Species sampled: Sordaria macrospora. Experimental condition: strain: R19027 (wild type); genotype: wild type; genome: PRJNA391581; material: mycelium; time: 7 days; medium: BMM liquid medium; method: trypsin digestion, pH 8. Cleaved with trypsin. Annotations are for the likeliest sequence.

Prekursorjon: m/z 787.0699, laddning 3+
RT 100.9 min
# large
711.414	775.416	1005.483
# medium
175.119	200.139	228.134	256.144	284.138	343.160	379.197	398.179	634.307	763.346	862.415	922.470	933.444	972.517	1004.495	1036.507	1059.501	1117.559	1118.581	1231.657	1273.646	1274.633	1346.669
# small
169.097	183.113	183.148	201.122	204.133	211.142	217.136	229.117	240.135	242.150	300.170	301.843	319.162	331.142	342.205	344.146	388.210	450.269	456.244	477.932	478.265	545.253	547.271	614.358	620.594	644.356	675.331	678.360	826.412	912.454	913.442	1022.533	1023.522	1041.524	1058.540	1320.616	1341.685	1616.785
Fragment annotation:
* 175.119 = y1
* 240.135 = int PAA
* 331.142 = int C[Carbamidomethyl]GL
* 379.197 = b4-H2O
* 388.210 = y7++
* 398.179 = int PWN
* 478.265 = b5-H2O
* 545.253 = int PWNF
* 614.358 = y6-CH4SO
* 678.360 = y6
* 711.414 = y7-CH4SO
* 775.416 = y7
* 826.412 = b8
* 1022.533 = b10-H2O
* 1058.540 = y19-NH3++
Possible peptides:
#1 EPIGVC[Carbamidomethyl]GLITPWNFPAAM[Oxidation]ITR, 0.90
Chemical formula: C107H167N27O29S2
Monoisotopic mass: 2358.1864 Da
Intensity explained: 33%
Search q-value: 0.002
Protein: Succinate-semialdehyde dehydrogenase (SMACR_00212, A0A8S9A7Z7)
Species: Sordaria macrospora
Precursor neutral mass: 2358.188 Da